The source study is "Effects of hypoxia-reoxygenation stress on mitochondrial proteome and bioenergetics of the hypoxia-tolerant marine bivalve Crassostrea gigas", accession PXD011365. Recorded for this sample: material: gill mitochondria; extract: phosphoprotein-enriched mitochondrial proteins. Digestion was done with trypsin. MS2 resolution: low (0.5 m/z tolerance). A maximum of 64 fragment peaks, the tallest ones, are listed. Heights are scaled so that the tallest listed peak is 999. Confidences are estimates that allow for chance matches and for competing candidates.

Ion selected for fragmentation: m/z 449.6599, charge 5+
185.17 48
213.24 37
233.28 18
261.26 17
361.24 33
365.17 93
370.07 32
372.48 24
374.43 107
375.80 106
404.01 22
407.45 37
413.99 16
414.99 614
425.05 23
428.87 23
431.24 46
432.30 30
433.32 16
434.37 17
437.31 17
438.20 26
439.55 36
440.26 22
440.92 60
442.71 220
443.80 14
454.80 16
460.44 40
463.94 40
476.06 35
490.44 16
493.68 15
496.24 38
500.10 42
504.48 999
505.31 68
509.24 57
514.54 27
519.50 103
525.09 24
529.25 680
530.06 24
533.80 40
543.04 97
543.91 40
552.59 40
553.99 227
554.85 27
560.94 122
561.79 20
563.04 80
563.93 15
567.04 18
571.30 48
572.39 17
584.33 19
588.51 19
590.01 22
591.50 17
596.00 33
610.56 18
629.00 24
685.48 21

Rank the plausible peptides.
IVDKDGIHELPTIKPQVSVR - confident

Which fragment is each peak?
185.17 a2, 213.24 b2, 361.24 y3, 374.43 b10^3+, 375.80 y10^3+, 504.48 b9^2+, 553.99 y10-H2O^2+, 560.94 b10^2+, 563.04 y10^2+, 685.48 y6